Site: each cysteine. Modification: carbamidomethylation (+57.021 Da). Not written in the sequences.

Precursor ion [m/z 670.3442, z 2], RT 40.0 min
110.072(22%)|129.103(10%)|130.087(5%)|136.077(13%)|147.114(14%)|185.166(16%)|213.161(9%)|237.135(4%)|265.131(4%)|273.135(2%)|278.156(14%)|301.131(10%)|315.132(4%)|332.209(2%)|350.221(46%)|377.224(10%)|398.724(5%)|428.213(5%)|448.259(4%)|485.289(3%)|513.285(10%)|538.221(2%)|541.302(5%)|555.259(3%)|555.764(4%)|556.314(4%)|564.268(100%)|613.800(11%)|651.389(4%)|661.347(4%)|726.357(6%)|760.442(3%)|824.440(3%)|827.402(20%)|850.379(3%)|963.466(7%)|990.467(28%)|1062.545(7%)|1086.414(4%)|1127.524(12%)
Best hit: IVHYTSFDVMK (confidence 0.99)
PTMs: none | Precursor error: +7.2 ppm | Explained intensity: 86% | Stretches of unproven order: S6-D8
Ions assigned: 110.072 = imm(H) | 129.103 = y1-H2O | 130.087 = y1-NH3 | 136.077 = imm(Y) | 147.114 = y1 | 185.166 = a2 | 213.161 = b2 | 237.135 = int VH | 273.135 = int HY-CO | 278.156 = y2 | 301.131 = int HY | 332.209 = b3-H2O | 350.221 = b3 | 377.224 = y3 | 485.289 = a4 | 513.285 = b4 | 555.259 = y9-H2O²⁺ | 555.764 = y9-H2O²⁺ 13C | 564.268 = y9²⁺ | 613.800 = y10²⁺ | 726.357 = y6 | 827.402 = y7 | 963.466 = b8 | 990.467 = y8 | 1127.524 = y9

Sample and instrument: Species: Homo sapiens. Digest: trypsin. Note that fragmentation was by HCD.